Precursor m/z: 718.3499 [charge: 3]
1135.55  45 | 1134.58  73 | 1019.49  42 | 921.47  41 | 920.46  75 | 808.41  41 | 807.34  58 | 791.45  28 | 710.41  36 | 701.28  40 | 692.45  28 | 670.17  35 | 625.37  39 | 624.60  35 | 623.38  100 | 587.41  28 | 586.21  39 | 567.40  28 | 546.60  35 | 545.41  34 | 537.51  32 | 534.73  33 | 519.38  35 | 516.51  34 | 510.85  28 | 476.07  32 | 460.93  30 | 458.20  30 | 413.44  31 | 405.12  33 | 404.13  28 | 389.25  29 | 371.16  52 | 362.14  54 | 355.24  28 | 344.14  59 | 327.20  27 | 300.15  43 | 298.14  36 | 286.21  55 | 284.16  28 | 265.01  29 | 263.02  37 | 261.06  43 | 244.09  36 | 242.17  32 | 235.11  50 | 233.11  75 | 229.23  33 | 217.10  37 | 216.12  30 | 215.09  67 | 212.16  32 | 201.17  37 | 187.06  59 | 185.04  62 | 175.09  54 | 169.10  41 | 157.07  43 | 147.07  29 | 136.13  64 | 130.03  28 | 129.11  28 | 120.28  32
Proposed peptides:
- FDPYTLAIDVLDS(+79.97)PHTIR, firm, 99%
PTMs: phosphorylation on S13
Explained intensity: 19%
Backbone bonds with an ion: 4 of 17
Taxon: Mus musculus
Observed mass: 2152.028 Da
Interpreted peaks: 136.13 (immonium Y); 157.07 (y1-H2O); 175.09 (y1); 235.11 (a2); 263.02 (b2); 389.25 (y3); 404.13 (y7-H3PO4^2+); 623.38 (y5); 692.45 (y6-H3PO4); 920.46 (y8-H3PO4)

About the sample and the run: The sample originates from Mus musculus. Instrument for these spectra: Orbitrap Fusion Lumos. Fragment masses are of low resolution, good to about 0.5 m/z.